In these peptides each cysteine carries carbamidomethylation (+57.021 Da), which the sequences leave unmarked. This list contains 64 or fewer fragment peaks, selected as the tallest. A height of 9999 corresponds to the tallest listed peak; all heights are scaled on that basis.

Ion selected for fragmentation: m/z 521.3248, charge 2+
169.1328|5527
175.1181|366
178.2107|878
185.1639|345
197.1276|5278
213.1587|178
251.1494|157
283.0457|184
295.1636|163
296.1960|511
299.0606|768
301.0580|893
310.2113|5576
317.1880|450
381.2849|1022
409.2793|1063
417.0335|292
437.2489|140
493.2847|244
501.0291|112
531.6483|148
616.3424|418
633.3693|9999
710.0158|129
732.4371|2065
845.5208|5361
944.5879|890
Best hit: PVLVPVVYR
Confidence: 99%
Lower-ranked matches: none close
Elemental formula: C51H84N12O11
Calculated mass: 1040.6383 Da
Matched intensity: 91%
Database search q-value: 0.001
From protein: Uncharacterized protein (MSMEG_6434, A0R659)
Residues: 98-106
Protein's organism: Mycolicibacterium smegmatis
Peak assignments:
633.3693	y_5
310.2113	b_3
169.1328	a_2
845.5208	y_7
197.1276	b_2
732.4371	y_6
409.2793	b_4
381.2849	a_4
944.5879	y_8
296.1960	VPV internal
317.1880	y_5++
616.3424	y_5-NH3
175.1181	y_1
185.1639	VL-CO internal
213.1587	VL internal
437.2489	y_3

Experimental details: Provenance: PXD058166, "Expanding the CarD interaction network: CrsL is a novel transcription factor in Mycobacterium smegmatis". The analysed material came from Mycolicibacterium smegmatis. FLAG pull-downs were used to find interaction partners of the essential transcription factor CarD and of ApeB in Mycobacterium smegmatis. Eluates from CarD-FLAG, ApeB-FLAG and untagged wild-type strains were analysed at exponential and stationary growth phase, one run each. Conditions of this sample: material: cells; genotype: ApeB-FLAG; treatment: anhydrotetracycline induction; dose: 10 ng/mL anhydrotetracycline; time: stationary phase (24 h); medium: Middlebrook 7H9 with 0.2% glycerol and 0.05% Tween 80; extract: anti-FLAG immunoprecipitation eluate. Proteins were cut into peptides with trypsin. MS2 spectra: HCD, acquired on Orbitrap Fusion Lumos.